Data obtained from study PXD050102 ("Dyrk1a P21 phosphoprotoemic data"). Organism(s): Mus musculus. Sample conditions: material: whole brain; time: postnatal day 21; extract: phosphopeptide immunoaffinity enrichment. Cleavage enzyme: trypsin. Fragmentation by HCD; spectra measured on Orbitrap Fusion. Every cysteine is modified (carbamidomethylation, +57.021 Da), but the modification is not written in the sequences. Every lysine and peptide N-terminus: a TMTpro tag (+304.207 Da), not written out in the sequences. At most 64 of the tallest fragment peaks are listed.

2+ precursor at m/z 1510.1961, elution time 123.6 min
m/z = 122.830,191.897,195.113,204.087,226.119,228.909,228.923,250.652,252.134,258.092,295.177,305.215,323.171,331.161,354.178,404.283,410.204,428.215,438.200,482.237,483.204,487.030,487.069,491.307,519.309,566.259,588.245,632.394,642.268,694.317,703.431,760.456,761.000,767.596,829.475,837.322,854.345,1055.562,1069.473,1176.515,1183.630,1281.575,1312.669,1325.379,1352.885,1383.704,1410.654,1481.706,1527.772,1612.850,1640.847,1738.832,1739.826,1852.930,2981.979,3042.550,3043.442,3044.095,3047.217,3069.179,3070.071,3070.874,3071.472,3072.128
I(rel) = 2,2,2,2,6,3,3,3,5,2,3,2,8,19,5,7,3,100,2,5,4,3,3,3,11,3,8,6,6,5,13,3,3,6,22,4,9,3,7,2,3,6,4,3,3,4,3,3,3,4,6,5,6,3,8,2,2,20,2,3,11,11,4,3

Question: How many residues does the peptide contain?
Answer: A total of 26 residues.

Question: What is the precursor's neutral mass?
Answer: The value is 3018.378 Da, the product of (m/z − 1.00728) and 2.

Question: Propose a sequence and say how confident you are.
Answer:
#1 VDLAGS(ph)PEQEASGLPDPQQQCPPGAS	0.99

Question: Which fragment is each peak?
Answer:
331.161,y4
428.215,y5
588.245,y6
1069.473,y10
404.283,b1
519.309,b2
632.394,b3
703.431,b4
760.456,b5
1410.654,b10
1738.832,b14
410.204,y5-H2O
829.475,b6-H3PO4
1055.562,b8-H3PO4
1183.630,b9-H3PO4
1312.669,b10-H3PO4
1383.704,b11-H3PO4
1527.772,b13-H3PO4
1640.847,b14-H3PO4
1852.930,b16-H3PO4
195.113,internal PP
226.119,internal PQ
252.134,internal PPG
258.092,internal CP
323.171,internal PPGA
354.178,internal PQQ
438.200,internal PDPQ
482.237,internal PQQQ
483.204,internal QCPP
566.259,internal PDPQQ
642.268,internal PQQQC
694.317,internal PDPQQQ
305.215,whole tag
1739.826,b14 13C

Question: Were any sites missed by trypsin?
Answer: It has none.

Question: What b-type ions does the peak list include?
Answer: b1, b2, b3, b4, b5, b10 and b14.

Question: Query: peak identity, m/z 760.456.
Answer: You are looking at b5 at m/z 760.456, which corresponds to the first 5 residues (VDLAG), charge 1+.

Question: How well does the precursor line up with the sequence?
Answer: Error +5.8 ppm vs. calculated m/z 1510.1874.